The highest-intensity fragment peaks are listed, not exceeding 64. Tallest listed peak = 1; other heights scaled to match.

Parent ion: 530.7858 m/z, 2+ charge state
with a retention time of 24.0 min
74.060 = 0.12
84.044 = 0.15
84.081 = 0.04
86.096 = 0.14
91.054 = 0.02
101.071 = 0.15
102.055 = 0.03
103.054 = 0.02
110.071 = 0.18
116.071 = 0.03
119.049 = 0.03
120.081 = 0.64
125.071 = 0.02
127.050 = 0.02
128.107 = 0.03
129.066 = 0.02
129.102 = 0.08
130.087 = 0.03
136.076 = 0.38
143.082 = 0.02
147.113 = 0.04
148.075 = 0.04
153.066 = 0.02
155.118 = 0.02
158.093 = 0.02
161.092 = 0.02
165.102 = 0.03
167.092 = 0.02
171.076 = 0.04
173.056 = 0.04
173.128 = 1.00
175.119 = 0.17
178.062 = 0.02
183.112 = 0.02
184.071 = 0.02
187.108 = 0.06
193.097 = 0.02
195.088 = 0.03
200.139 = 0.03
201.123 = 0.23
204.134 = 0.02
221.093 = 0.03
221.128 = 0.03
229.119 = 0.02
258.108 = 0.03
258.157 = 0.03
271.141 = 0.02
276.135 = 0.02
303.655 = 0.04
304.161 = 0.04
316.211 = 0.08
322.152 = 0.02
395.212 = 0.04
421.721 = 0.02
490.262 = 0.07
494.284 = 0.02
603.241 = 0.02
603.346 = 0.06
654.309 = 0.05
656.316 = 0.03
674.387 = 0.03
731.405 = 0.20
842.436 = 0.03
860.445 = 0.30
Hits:
1) TVEGALK[Carboxymethyl]ER | likely
Measured neutral mass: 1059.557 Da
Peaks accounted for:
* 173.128 = a2
* 860.445 = y7
* 201.123 = b2
* 731.405 = y6
* 175.119 = y1
* 101.071 = GA-CO internal
* 84.044 = imm. E-H2O
* 86.096 = imm. L/I
* 74.060 = a1
* 490.262 = y3
* 603.346 = y4
* 304.161 = y2
* 842.436 = y7-H2O
* 102.055 = imm. E
* 674.387 = y5
* 258.108 = EGA internal
* 421.721 = y7-H2O^2+
* 183.112 = b2-H2O
* 129.066 = GA internal
* 158.093 = y1-NH3
* 229.119 = VE internal

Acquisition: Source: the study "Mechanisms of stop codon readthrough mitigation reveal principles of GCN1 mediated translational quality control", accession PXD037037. Organisms in this study: Caenorhabditis elegans and Homo sapiens. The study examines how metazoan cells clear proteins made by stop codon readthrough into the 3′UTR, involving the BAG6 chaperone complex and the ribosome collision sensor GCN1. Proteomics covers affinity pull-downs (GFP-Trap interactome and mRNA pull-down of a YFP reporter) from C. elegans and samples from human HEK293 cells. Digestion: trypsin. Fragmentation was carried out by HCD, with Q Exactive HF as the instrument.